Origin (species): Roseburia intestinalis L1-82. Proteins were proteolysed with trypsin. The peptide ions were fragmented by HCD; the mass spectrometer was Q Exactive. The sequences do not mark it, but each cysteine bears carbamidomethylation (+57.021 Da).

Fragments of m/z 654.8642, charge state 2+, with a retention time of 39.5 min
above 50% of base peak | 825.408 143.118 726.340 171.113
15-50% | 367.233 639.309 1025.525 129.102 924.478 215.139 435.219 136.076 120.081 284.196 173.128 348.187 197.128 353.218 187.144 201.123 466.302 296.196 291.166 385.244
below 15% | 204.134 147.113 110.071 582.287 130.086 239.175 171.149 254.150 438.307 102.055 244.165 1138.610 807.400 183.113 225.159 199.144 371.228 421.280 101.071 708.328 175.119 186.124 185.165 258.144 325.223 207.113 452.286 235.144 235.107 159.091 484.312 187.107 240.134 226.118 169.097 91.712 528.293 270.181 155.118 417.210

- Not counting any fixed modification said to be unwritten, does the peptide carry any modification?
  No, nothing to report.

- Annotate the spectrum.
  y(9) at 825.408, a(2) at 143.118, y(8) at 726.340, b(2) at 171.113, b(4)-H2O at 367.233, y(7) at 639.309, y(11) at 1025.525, y(1)-H2O at 129.102, y(10) at 924.478, int LT at 215.139, y(5) at 435.219, immonium F at 120.081, b(3) at 284.196, int TV-CO at 173.128, y(4) at 348.187, int LT-H2O at 197.128, int LT-CO at 187.144, int TV at 201.123, b(5)-H2O at 466.302, y(3) at 291.166, b(4) at 385.244, y(2) at 204.134, y(1) at 147.113, y(6) at 582.287, y(1)-NH3 at 130.086, int VV-CO at 171.149, y(12) at 1138.610, y(9)-H2O at 807.400, int TV-H2O at 183.113, int VV at 199.144, y(8)-H2O at 708.328, y(2)-H2O at 186.124, int FS-CO at 207.113, int FS at 235.107, b(5) at 484.312, y(2)-NH3 at 187.107, y(5)-H2O at 417.210

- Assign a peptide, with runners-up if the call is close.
  GILTVVSGFSGSGK (prob. 99%)

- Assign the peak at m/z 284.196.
  That peak, m/z 284.196, is b(3): the first 3 residues (GIL), charge 1+.